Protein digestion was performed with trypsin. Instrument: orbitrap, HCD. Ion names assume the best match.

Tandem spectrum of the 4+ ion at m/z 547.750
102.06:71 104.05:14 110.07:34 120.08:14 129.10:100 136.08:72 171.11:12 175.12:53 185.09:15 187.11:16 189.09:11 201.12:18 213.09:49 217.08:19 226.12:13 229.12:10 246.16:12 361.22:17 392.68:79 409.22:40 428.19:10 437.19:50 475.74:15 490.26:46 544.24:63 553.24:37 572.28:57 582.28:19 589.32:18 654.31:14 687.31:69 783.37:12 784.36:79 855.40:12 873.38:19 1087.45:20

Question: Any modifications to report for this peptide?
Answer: Yes, modified as follows: deamidation on N15.

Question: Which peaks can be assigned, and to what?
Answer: y1 +R (175.12), y2 +A (246.16), y3 +Y (409.22), y4 +Y (572.28), y5 +N(deam) (687.31), y6 +P (784.36), y6^2+ (392.68), y7 +A (855.40), b2 +ES (217.08), b8 (873.38), b8^2+ (437.19), b10^2+ +MT (553.24), b8-H2O^2+ (428.19), b10-H2O (1087.45), b10-H2O^2+ (544.24), a1 (102.06), a2 (189.09), internal VA (171.11), internal PN(deam)-CO (185.09), internal TV (201.12), internal PN(deam) (213.09), internal VE (229.12), imm(M) (104.05), imm(H) (110.07), imm(Y) (136.08)

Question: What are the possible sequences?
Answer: ESHPHDVAMTVEAPN(deam)YYAR
Assignment confidence: high